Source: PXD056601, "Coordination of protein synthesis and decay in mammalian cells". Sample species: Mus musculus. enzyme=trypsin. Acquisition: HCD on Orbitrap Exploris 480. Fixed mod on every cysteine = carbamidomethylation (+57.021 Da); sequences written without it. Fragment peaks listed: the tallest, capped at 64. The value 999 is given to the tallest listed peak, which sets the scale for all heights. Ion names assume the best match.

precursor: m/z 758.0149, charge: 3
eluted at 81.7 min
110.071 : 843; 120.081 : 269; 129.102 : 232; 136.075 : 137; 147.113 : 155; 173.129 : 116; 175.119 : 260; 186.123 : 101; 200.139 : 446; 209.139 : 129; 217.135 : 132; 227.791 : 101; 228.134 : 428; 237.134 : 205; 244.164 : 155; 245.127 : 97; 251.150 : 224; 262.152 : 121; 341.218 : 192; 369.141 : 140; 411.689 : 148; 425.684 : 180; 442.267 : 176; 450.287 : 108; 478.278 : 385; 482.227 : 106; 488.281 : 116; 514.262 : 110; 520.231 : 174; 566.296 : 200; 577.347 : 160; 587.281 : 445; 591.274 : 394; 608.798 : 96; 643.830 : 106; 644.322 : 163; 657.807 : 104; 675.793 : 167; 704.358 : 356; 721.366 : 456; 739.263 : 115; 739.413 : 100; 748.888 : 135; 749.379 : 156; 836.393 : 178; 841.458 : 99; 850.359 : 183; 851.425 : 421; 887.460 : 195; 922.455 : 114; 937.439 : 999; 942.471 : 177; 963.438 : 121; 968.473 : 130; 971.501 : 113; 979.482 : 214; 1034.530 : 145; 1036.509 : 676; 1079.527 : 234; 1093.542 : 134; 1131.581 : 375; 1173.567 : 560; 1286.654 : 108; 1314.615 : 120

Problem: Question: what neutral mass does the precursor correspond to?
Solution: (m/z − 1.00728) × 3 = 2271.023 Da.

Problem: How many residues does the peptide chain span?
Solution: 21 amino acid residues.

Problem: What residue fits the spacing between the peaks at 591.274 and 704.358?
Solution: Here the gap is 113.084, a match for leucine or isoleucine (L/I) with its residue mass of 113.084.

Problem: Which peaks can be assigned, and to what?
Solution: 110.071 immonium H | 120.081 immonium F | 175.119 y1 | 245.127 y2-NH3 | 262.152 y2 | 369.141 b7^2+ | 425.684 b8^2+ | 482.227 b9^2+ | 520.231 b5 | 591.274 y5 | 675.793 b13^2+ | 704.358 y6 | 850.359 b8 | 851.425 y7 | 922.455 y8 | 963.438 b9 | 979.482 y9 | 1093.542 y10

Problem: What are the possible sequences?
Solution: TSHGHCGLLSENGAFLAEESR [0.99]

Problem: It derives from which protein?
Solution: Delta-aminolevulinic acid dehydratase (Alad, P10518), residues 127 to 147.

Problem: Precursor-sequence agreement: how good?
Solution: Calculated m/z 758.0186 implies an error of -4.8 ppm.

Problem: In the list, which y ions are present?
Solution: y1, y2, y5, y6, y7, y8, y9 and y10.